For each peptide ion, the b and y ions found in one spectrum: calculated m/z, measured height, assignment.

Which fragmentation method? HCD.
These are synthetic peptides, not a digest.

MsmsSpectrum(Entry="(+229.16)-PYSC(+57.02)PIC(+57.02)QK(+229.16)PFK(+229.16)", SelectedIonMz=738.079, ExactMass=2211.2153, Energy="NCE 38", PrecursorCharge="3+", ms2=[
    (327.223, 2, "b(1)"),
    (376.276, 39, "y(1)"),
    (489.331, 10, "y(4)^2"),
    (490.286, 21, "b(2)"),
    (523.344, 8, "y(2)"),
    (553.360, 5, "y(5)^2"),
    (577.318, 21, "b(3)"),
    (620.397, 100, "y(3)"),
    (633.376, 13, "y(6)^2"),
    (737.349, 32, "b(4)"),
    (796.920, 20, "b(9)^2"),
    (818.459, 7, "y(9)^2"),
    (861.975, 10, "y(10)^2"),
    (918.981, 3, "b(11)^2"),
    (943.507, 5, "y(11)^2"),
    (947.486, 10, "b(6)"),
    (977.655, 8, "y(4)"),
    (1105.713, 3, "y(5)"),
    (1107.516, 6, "b(7)"),
    (1235.575, 6, "b(8)"),
    (1265.744, 5, "y(6)"),
    (1475.881, 5, "y(8)")
])

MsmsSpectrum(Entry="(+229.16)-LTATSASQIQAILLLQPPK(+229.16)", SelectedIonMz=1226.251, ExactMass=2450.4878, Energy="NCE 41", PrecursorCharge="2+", ms2=[
    (343.254, 19, "b(1)"),
    (376.276, 100, "y(1)"),
    (444.302, 22, "b(2)"),
    (473.328, 63, "y(2)"),
    (515.339, 19, "b(3)"),
    (570.381, 98, "y(3)"),
    (616.387, 19, "b(4)"),
    (703.419, 27, "b(5)"),
    (774.456, 31, "b(6)"),
    (861.488, 27, "b(7)"),
    (989.547, 43, "b(8)"),
    (1102.631, 19, "b(9)"),
    (1230.689, 16, "b(10)"),
    (1301.726, 12, "b(11)")
])

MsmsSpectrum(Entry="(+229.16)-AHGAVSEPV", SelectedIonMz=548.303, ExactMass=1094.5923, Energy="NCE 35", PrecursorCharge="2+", ms2=[
    (118.086, 3, "y(1)"),
    (215.139, 100, "y(2)"),
    (283.666, 17, "b(4)^2"),
    (301.207, 2, "b(1)"),
    (333.200, 17, "b(5)^2"),
    (376.716, 11, "b(6)^2"),
    (438.266, 5, "b(2)"),
    (441.238, 11, "b(7)^2"),
    (489.764, 6, "b(8)^2"),
    (495.288, 5, "b(3)"),
    (566.325, 20, "b(4)"),
    (665.393, 23, "b(5)"),
    (752.425, 9, "b(6)"),
    (881.468, 57, "b(7)")
])

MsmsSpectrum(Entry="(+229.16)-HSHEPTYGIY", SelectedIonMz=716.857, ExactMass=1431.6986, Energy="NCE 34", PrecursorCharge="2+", ms2=[
    (182.081, 8, "y(1)"),
    (295.165, 7, "y(2)"),
    (367.229, 9, "b(1)"),
    (409.211, 29, "b(5)^2"),
    (454.261, 10, "b(2)"),
    (459.735, 35, "b(6)^2"),
    (541.267, 18, "b(7)^2"),
    (569.778, 100, "b(8)^2"),
    (591.320, 26, "b(3)"),
    (626.320, 12, "b(9)^2"),
    (713.350, 9, "y(6)"),
    (720.363, 99, "b(4)"),
    (918.463, 6, "b(6)"),
    (1138.548, 12, "b(8)")
])

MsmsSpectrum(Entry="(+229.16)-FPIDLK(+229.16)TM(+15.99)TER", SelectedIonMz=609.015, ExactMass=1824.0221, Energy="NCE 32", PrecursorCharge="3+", ms2=[
    (175.119, 43, "y(1)"),
    (377.239, 57, "b(1)"),
    (562.321, 100, "y(7)^2"),
    (586.876, 29, "b(6)^2"),
    (702.402, 86, "b(4)"),
    (724.903, 57, "y(10)^2"),
    (825.962, 29, "b(10)^2")
])

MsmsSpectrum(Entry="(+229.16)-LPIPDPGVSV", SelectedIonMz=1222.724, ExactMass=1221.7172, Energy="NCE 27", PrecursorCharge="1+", ms2=[
    (343.254, 23, "b(1)"),
    (440.307, 3, "b(2)"),
    (458.261, 20, "y(5)"),
    (553.391, 60, "b(3)"),
    (650.444, 1, "b(4)"),
    (670.341, 30, "y(7)"),
    (765.471, 100, "b(5)"),
    (783.425, 1, "y(8)"),
    (880.477, 31, "y(9)"),
    (919.545, 2, "b(7)"),
    (1018.613, 8, "b(8)"),
    (1105.646, 3, "b(9)")
])

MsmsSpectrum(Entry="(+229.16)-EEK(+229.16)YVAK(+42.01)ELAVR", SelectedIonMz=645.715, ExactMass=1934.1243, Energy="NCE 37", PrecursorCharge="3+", ms2=[
    (175.119, 99, "y(1)"),
    (274.187, 8, "y(2)"),
    (345.224, 10, "y(3)"),
    (359.213, 24, "b(1)"),
    (423.260, 24, "b(3)^2"),
    (458.309, 38, "y(4)"),
    (488.255, 21, "b(2)"),
    (504.792, 41, "b(4)^2"),
    (554.326, 35, "b(5)^2"),
    (587.351, 12, "y(5)"),
    (589.845, 43, "b(6)^2"),
    (674.897, 50, "b(7)^2"),
    (724.445, 15, "y(10)^2"),
    (739.419, 100, "b(8)^2"),
    (757.457, 12, "y(6)"),
    (788.967, 14, "y(11)^2"),
    (795.961, 31, "b(9)^2"),
    (828.494, 40, "y(7)"),
    (831.479, 24, "b(10)^2"),
    (881.014, 33, "b(11)^2"),
    (927.562, 18, "y(8)"),
    (1090.625, 13, "y(9)")
])

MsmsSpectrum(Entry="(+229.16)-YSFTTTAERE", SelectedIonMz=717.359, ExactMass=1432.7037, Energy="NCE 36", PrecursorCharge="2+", ms2=[
    (148.060, 14, "y(1)"),
    (304.162, 100, "y(2)"),
    (393.234, 94, "b(1)"),
    (433.204, 10, "y(3)"),
    (480.266, 45, "b(2)"),
    (504.241, 13, "y(4)"),
    (605.289, 11, "y(5)"),
    (627.334, 30, "b(3)"),
    (643.833, 45, "b(9)^2"),
    (706.337, 12, "y(6)"),
    (728.382, 29, "b(4)"),
    (807.384, 14, "y(7)"),
    (829.429, 21, "b(5)"),
    (930.477, 19, "b(6)"),
    (954.453, 13, "y(8)"),
    (1001.514, 15, "b(7)"),
    (1041.485, 38, "y(9)"),
    (1130.557, 14, "b(8)")
])

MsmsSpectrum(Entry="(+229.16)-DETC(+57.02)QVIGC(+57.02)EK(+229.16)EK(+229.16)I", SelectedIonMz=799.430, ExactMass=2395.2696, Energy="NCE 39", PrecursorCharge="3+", ms2=[
    (132.102, 2, "y(1)"),
    (345.197, 100, "b(1)"),
    (474.240, 56, "b(2)"),
    (488.334, 25, "y(4)^2"),
    (489.360, 41, "y(2)"),
    (552.855, 5, "y(5)^2"),
    (575.287, 49, "b(3)"),
    (618.402, 24, "y(3)"),
    (632.870, 9, "y(6)^2"),
    (661.381, 30, "y(7)^2"),
    (717.923, 17, "y(8)^2"),
    (735.318, 39, "b(4)"),
    (767.457, 12, "y(9)^2"),
    (831.487, 5, "y(10)^2"),
    (863.377, 89, "b(5)"),
    (911.502, 7, "y(11)^2"),
    (954.466, 9, "b(12)^2"),
    (962.026, 4, "y(12)^2"),
    (962.445, 59, "b(6)"),
    (975.660, 10, "y(4)"),
    (1026.547, 4, "y(13)^2"),
    (1075.529, 23, "b(7)"),
    (1132.551, 8, "b(8)"),
    (1264.734, 6, "y(6)"),
    (1321.755, 29, "y(7)"),
    (1421.624, 6, "b(10)"),
    (1434.839, 17, "y(8)")
])